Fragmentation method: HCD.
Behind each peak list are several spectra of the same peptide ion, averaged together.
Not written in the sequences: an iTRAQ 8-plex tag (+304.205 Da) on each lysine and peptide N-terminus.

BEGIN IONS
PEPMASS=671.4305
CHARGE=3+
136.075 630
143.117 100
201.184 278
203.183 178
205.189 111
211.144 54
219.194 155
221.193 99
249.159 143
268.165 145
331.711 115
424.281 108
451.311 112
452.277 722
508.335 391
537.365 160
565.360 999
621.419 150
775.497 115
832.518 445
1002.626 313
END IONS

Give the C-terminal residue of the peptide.
The residue is lysine (K).

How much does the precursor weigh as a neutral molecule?
2011.270 Da. Working: subtract the proton mass 1.00728 from the m/z, then multiply by 3.

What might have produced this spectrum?
FLPLGLGLLYLGK [0.99]

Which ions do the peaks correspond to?
ion	m/z
immonium Y	136.075
int(LP)	211.144
int(PLG)	268.165
a1	424.281
y1	451.311
b1	452.277
y2	508.335
a2	537.365
b2	565.360
y3	621.419
b4	775.497
b5	832.518
b7	1002.626